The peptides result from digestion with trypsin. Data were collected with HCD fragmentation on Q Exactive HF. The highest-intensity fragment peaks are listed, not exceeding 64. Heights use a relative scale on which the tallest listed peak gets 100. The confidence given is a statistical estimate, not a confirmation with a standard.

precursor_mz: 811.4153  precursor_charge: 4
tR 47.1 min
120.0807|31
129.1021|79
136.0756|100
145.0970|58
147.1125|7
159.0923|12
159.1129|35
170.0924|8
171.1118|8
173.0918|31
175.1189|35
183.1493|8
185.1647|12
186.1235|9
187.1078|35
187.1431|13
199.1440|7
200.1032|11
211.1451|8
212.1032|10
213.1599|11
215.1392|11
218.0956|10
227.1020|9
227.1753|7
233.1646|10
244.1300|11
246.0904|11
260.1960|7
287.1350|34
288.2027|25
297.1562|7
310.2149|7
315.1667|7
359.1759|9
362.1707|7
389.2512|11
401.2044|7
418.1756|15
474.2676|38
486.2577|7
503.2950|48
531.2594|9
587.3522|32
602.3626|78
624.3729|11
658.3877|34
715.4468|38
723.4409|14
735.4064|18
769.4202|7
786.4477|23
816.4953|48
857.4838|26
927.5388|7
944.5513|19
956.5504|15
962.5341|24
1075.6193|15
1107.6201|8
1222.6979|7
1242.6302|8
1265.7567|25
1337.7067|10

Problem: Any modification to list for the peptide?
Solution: Nope.

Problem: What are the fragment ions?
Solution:
175.1189 y1
288.2027 y2
389.2512 y3
503.2950 y4
602.3626 y5
715.4468 y6
816.4953 y7
944.5513 y8
1107.6201 y9
173.0918 b2
287.1350 b3
418.1756 b4
531.2594 b5
186.1235 y3-H2O(2+)
145.0970 a2
185.1647 int. LV-CO
187.1431 int. LT-CO
213.1599 int. LV
215.1392 int. LT
218.0956 int. NM-CO
246.0904 int. NM
297.1562 int. GKE-H2O
315.1667 int. GKE
359.1759 int. NML
120.0807 immonium F
136.0756 immonium Y
159.0923 immonium W

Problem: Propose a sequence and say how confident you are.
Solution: TANMLFGKEWDELTKEELYQTLVNTIR
Match confidence: 99%
Probably mixed in: IKEATNAQTGDLLLVVADKPLVVAQALGELR/4 at m/z 812.22, with y4 474.2676, y5 587.3522, y6 658.3877, y7 786.4477, y8 857.4838, y9 956.5504, b12 1242.6302, y12 1265.7567